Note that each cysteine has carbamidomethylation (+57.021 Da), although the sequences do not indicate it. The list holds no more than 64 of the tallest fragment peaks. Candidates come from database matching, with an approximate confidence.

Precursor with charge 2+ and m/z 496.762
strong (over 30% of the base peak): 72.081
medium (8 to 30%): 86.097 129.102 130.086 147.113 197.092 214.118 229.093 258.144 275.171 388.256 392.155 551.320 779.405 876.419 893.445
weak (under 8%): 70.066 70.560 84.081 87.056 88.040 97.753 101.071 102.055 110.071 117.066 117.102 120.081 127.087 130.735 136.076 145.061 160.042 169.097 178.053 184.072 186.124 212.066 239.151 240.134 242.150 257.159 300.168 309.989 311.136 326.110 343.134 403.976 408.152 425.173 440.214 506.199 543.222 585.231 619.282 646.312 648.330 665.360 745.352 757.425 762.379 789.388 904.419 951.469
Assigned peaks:
y1 +K	147.113
y2 +Q	275.171
y3 +I	388.256
y4 +Y	551.320
y5 +N	665.360
y6 +N	779.405
y7 +N	893.445
b2 +VN	214.118
y1-H2O	129.102
y1-NH3	130.086
y2-H2O	257.159
y2-NH3	258.144
y5-NH3	648.330
y6-NH3	762.379
y7-NH3	876.419
b2-NH3	197.092
b3-NH3	311.136
b4-NH3	425.173
a2	186.124
a3	300.168
NN internal	229.093
IQ internal	242.150
NNN internal	343.134
NNY internal	392.155
NNNY internal	506.199
Imm-V	72.081
Imm-K-NH3	84.081
Imm-L/I	86.097
Imm-N	87.056
Imm-Q	101.071
Imm-Y	136.076
Sequences that fit:
* VNNNYIQK | confident, 99%
Theoretical neutral mass: 991.5087 Da
Intensity explained: 82%
Precursor neutral mass: 991.509 Da

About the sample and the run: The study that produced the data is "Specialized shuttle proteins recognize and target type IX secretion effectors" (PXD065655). The sample derives from Flavobacterium johnsoniae. Digested with trypsin. What were the spectra measured on? Q Exactive Plus. The peak lists were processed by MaxQuant, which moves fragments of known charge to their 1+ m/z.